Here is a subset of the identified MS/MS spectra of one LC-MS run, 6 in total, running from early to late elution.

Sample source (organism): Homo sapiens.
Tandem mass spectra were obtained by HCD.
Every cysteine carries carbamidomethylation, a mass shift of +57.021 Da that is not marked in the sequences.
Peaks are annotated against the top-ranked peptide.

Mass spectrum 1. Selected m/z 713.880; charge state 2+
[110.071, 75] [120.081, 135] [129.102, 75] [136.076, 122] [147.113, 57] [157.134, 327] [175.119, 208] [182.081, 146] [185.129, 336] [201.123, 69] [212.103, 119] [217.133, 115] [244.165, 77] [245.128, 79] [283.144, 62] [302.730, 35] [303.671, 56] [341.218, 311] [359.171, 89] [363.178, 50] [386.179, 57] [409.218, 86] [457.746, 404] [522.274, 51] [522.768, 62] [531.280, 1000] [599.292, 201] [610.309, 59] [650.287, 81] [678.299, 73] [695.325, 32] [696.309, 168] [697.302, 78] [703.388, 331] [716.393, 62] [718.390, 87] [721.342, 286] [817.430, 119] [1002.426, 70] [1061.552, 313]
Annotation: 110.071 = immonium H, 120.081 = immonium F, 129.102 = y1-18, 147.113 = y1, 212.103 = internal PN, 217.133 = internal FP-28, 244.165 = y2, 245.128 = internal FP, 341.218 = y3, 359.171 = internal FPN, 363.178 = internal PHQ, 409.218 = y7^2+, 457.746 = y8^2+, 522.768 = y9-17^2+, 531.280 = y9^2+, 703.388 = y6, 817.430 = y7, 1061.552 = y9
Proposed sequence: (carb)-PPKFPNPHQPPK
Reliability: 99%
Theoretical neutral mass: 1425.7517 Da

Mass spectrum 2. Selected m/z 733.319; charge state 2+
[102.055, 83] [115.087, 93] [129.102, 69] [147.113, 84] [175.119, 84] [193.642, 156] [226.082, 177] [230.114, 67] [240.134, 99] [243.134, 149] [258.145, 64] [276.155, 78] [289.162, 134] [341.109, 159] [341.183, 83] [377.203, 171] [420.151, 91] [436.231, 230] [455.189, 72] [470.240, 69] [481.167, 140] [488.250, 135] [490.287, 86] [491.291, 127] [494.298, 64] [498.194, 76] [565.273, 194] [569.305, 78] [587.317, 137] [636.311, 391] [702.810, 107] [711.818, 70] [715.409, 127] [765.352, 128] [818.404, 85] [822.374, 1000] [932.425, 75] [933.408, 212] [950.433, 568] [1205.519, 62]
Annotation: 102.055 = a1, 175.119 = y1, 226.082 = b2-18, 289.162 = y2, 341.109 = b3-18, 436.231 = y3, 498.194 = b4-18, 565.273 = y4, 636.311 = y5, 765.352 = y6, 822.374 = y7, 932.425 = y8-18, 933.408 = y8-17, 950.433 = y8, 1205.519 = y10-17
Proposed sequence: ENDR(cit)QGEAEFNR
Reliability: 99%
Theoretical neutral mass: 1464.6229 Da

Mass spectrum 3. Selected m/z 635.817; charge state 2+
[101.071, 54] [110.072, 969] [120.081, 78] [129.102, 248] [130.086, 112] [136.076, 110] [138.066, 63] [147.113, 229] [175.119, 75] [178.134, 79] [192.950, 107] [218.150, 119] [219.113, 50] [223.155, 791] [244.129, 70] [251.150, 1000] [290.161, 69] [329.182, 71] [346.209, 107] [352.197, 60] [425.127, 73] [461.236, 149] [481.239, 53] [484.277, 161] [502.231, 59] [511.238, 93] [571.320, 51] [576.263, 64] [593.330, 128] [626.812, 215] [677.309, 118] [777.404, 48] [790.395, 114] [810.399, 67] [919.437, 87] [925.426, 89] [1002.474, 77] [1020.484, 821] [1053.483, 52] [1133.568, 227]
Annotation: 101.071 = immonium Q, 110.072 = immonium H, 129.102 = y1-18, 130.086 = y1-17, 147.113 = y1, 218.150 = y2, 223.155 = a2, 251.150 = b2, 329.182 = y3-17, 346.209 = y3, 352.197 = b3, 461.236 = y4, 481.239 = b4, 502.231 = y9-17^2+, 576.263 = y5, 626.812 = precursor-18^2+, 677.309 = y6, 790.395 = y7, 810.399 = b7, 919.437 = y8, 925.426 = b8, 1002.474 = y9-18, 1020.484 = y9, 1053.483 = b9, 1133.568 = y10
Proposed sequence: HLTELTDDQAK
Reliability: 99%
Theoretical neutral mass: 1269.6201 Da

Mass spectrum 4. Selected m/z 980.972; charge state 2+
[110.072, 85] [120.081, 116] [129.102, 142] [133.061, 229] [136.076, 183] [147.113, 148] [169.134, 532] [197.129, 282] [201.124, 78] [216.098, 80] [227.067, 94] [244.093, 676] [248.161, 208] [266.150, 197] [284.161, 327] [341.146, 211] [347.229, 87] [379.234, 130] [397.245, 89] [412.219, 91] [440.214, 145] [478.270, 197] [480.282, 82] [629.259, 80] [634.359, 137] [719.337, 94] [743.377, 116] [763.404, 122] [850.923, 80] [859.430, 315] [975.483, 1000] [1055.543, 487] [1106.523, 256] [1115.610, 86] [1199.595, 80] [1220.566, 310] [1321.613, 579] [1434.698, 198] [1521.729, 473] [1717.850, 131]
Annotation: 129.102 = y1-18, 147.113 = y1, 169.134 = internal PV-28, 197.129 = internal PV, 201.124 = internal SL, 216.098 = a2, 227.067 = b2-17, 244.093 = b2, 248.161 = y2, 266.150 = internal PVS-18, 284.161 = internal PVS, 341.146 = b3, 347.229 = y3, 397.245 = internal PVSL, 412.219 = a4, 440.214 = b4, 478.270 = y4, 629.259 = internal PDEGVM, 634.359 = y6, 763.404 = y7, 850.923 = y16-17^2+, 859.430 = y16^2+, 975.483 = y9, 1106.523 = y10, 1220.566 = y11, 1321.613 = y12, 1434.698 = y13, 1521.729 = y14, 1717.850 = y16
Proposed sequence: DQPVSLTNMPDEGVMVTK
Reliability: 99%
Theoretical neutral mass: 1959.9282 Da

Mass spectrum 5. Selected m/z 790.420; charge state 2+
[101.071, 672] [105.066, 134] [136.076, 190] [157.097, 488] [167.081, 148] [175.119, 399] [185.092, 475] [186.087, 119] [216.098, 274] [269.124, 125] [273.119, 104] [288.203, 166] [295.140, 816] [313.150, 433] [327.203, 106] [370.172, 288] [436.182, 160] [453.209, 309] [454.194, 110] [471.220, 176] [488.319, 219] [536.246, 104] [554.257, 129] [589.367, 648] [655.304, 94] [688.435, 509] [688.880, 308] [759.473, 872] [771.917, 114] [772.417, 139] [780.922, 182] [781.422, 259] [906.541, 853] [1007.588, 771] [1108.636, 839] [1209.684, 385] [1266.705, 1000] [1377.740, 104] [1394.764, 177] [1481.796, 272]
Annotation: 101.071 = immonium Q, 157.097 = a2, 167.081 = b2-18, 175.119 = y1, 185.092 = b2, 186.087 = internal QG, 216.098 = internal SQ, 273.119 = internal SQG, 288.203 = y2, 295.140 = b3-18, 313.150 = b3, 370.172 = b4, 453.209 = b5-18, 454.194 = b5-17, 471.220 = b5, 488.319 = y4, 554.257 = b6-18, 589.367 = y5, 655.304 = b7-18, 688.435 = y6, 688.880 = y13-18^2+, 759.473 = y7, 780.922 = precursor-18^2+, 781.422 = precursor-17^2+, 906.541 = y8, 1007.588 = y9, 1108.636 = y10, 1209.684 = y11, 1266.705 = y12, 1377.740 = y13-17, 1394.764 = y13, 1481.796 = y14
Proposed sequence: PSQGTTTFAVTSILR picked at isotope +1
Reliability: 90%
Theoretical neutral mass: 1577.8413 Da

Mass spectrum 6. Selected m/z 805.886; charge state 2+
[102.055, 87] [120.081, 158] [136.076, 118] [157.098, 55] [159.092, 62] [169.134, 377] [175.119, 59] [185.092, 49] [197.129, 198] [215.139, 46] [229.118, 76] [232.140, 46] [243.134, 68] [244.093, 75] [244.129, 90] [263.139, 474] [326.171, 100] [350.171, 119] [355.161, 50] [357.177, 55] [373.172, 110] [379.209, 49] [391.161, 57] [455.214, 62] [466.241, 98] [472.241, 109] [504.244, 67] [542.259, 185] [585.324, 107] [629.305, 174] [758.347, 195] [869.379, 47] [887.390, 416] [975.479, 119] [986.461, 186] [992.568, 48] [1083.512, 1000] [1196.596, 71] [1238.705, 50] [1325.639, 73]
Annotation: 102.055 = immonium E, 120.081 = immonium F, 136.076 = immonium Y, 169.134 = internal PV-28, 175.119 = y1, 197.129 = internal PV, 215.139 = internal LE-28, 229.118 = internal VE, 232.140 = y2, 243.134 = internal LE, 326.171 = internal PVE, 379.209 = y3, 455.214 = internal PVEE, 466.241 = y4, 542.259 = y9^2+, 629.305 = y5, 758.347 = y6, 869.379 = y7-18, 887.390 = y7, 986.461 = y8, 1083.512 = y9, 1196.596 = y10, 1325.639 = y11
Proposed sequence: (carb)-ELEIPVEEYSFGR
Reliability: 99%
Theoretical neutral mass: 1609.7624 Da